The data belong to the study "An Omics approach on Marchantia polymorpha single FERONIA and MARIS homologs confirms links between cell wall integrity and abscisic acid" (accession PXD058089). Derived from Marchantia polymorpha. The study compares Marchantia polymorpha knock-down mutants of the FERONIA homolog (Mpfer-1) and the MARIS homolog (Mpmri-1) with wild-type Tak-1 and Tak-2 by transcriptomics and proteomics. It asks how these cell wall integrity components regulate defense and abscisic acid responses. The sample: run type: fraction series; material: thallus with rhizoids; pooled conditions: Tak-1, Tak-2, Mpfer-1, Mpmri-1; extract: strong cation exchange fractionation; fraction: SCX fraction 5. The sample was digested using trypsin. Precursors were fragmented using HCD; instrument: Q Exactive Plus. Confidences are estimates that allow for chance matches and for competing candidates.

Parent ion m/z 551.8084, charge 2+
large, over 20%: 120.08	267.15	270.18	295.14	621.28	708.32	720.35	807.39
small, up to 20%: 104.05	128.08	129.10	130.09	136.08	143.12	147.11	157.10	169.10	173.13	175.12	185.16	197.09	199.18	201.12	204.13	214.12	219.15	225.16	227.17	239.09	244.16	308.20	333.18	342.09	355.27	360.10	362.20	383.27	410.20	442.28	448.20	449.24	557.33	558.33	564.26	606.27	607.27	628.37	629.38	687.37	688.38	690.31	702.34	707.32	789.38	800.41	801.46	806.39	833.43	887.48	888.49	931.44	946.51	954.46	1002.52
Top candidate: GVLIVGDSGTGK (confidence 99%)
Calculated monoisotopic mass: 1101.6030 Da
Precursor error: -0.7 ppm
Matched intensity: 27%
Bonds covered: 9 of 11
Interpreted peaks:
- y1, 147.11
- y2, 204.13
- y4, 362.20
- y5, 449.24
- y6, 564.26
- y7, 621.28
- y8, 720.35
- y9, 833.43
- y10, 946.51
- b2, 157.10
- b3, 270.18
- b4, 383.27
- y1-NH3, 130.09
- y8-H2O, 702.34
- a2, 129.10
- a4, 355.27
Probably co-isolated: FFVTGTDGEK, 2+, precursor 550.76. Ions: b2 295.14, y3 333.18, y4 448.20, y6 606.27, y7 707.32, y8 806.39